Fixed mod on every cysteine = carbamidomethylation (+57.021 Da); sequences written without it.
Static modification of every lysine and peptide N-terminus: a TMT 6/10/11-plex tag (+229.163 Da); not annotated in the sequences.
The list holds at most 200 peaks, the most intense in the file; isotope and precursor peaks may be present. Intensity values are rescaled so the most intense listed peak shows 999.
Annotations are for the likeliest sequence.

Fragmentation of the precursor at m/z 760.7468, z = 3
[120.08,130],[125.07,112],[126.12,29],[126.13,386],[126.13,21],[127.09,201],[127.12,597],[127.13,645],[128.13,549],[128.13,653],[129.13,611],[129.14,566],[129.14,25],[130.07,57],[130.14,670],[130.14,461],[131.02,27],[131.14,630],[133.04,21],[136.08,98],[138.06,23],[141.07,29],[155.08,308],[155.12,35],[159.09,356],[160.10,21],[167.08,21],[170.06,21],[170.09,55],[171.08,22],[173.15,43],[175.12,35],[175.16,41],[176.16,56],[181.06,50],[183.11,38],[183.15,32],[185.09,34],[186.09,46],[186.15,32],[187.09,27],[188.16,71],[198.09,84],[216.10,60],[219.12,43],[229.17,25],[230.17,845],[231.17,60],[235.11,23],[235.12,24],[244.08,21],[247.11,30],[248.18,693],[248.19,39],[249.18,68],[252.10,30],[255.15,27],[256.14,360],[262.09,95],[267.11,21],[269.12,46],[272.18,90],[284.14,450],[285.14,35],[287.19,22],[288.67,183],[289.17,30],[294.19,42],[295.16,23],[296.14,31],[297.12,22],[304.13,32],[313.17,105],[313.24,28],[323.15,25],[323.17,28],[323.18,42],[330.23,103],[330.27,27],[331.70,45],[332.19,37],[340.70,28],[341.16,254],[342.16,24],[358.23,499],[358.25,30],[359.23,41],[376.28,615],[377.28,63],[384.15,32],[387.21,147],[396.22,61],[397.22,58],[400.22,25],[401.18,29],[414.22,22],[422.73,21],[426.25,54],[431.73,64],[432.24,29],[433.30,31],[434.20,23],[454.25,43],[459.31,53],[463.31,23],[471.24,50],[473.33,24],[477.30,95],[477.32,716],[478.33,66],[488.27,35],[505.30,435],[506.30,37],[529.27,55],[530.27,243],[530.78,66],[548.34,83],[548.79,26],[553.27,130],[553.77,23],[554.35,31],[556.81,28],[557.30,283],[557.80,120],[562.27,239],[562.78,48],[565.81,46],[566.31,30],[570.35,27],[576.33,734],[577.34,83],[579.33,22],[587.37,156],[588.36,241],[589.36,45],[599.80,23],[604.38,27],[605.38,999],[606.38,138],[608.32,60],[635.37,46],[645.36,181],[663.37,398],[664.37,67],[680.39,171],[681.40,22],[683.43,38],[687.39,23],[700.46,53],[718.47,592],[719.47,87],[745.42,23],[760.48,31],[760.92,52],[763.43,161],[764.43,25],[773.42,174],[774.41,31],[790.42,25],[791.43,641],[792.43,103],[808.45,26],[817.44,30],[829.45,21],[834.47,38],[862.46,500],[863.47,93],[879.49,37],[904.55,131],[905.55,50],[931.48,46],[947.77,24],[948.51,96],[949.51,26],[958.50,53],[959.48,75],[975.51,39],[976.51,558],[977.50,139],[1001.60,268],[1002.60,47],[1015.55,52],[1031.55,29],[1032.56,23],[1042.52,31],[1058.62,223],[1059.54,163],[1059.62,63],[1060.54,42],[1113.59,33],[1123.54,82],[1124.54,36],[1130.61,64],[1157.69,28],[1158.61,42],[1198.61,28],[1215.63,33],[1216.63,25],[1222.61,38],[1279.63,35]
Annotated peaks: {"376.28": "y1 +K", "477.32": "y2 +T", "605.38": "y3 +Q", "718.47": "y4 +I", "904.55": "y5 +W", "1001.60": "y6 +P", "1058.62": "y7 +G", "1157.69": "y8 +V", "358.23": "b1 +Q", "505.30": "b2 +F", "576.33": "b3 +A", "663.37": "b4 +S", "791.43": "b5 +Q", "862.46": "b6 +A", "976.51": "b7 +N", "1123.54": "b8 +M[+15.9949]", "1222.61": "b9 +V", "1279.63": "b10 +G", "459.31": "y2-H2O", "587.37": "y3-H2O", "588.36": "y3-NH3", "294.19": "y3-H2O 2+", "700.46": "y4-H2O", "570.35": "y8-H2O 2+", "645.36": "b4-H2O", "773.42": "b5-H2O", "958.50": "b7-H2O", "959.48": "b7-NH3", "1059.54": "b8-CH4SO", "1158.61": "b9-CH4SO", "1215.63": "b10-CH4SO", "330.23": "a1", "477.30": "a2", "548.34": "a3", "635.37": "a4", "763.43": "a5", "834.47": "a6", "948.51": "a7", "127.09": "internal-GP-CO", "155.08": "internal-GP", "186.09": "internal-AN", "198.09": "internal-SQ-H2O", "216.10": "internal-SQ", "219.12": "internal-M[+15.9949]V-CO", "247.11": "internal-M[+15.9949]V", "256.14": "internal-PW-CO", "262.09": "internal-NM[+15.9949]", "284.14": "internal-PW", "304.13": "internal-M[+15.9949]VG", "341.16": "internal-GPW", "397.22": "internal-PWI", "401.18": "internal-SQAN", "434.20": "internal-FASQ", "454.25": "internal-GPWI", "120.08": "imm. F", "159.09": "imm. W", "230.17": "whole tag", "126.12": "reporter ion", "126.13": "reporter ion", "126.13": "reporter ion", "127.12": "reporter ion", "127.13": "reporter ion", "128.13": "reporter ion", "128.13": "reporter ion", "129.13": "reporter ion", "129.14": "reporter ion", "129.14": "reporter ion", "130.14": "reporter ion", "130.14": "reporter ion", "131.14": "reporter ion", "160.10": "imm. W isotope", "231.17": "whole tag isotope", "285.14": "internal-PW isotope", "342.16": "internal-GPW isotope", "359.23": "b1 isotope", "377.28": "y1 isotope", "478.33": "y2 isotope", "506.30": "b2 isotope", "577.34": "b3 isotope", "589.36": "y3-NH3 isotope", "606.38": "y3 isotope", "664.37": "b4 isotope", "719.47": "y4 isotope", "764.43": "a5 isotope", "774.41": "b5-H2O isotope", "792.43": "b5 isotope", "863.47": "b6 isotope", "905.55": "y5 isotope", "949.51": "a7 isotope", "977.50": "b7 isotope", "1002.60": "y6 isotope", "1059.62": "y7 isotope", "1060.54": "b8-CH4SO isotope", "1124.54": "b8 isotope", "1216.63": "b10-CH4SO isotope"}
Candidate peptides:
#1 QFASQANM[+15.9949]VGPWIQTK (near certain)
Mods: oxidation on M8
Calculated mass: 2279.2138 Da
Mass error: +2.1 ppm
Explained intensity: 78%
From protein: Alpha-actinin-4 (Actn4, P57780)
Residues: 654-669
Organism: Mus musculus
Residues whose order the peaks leave open: none

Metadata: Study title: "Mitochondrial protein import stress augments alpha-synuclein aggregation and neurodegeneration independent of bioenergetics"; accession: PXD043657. The sample was taken from Mus musculus. Conditions of this sample: material: spinal cord, Triton X-100 insoluble fraction; extract: 0.5% Triton X-100 insoluble fraction. Protease used: trypsin. The measurements were made on Orbitrap Fusion Lumos.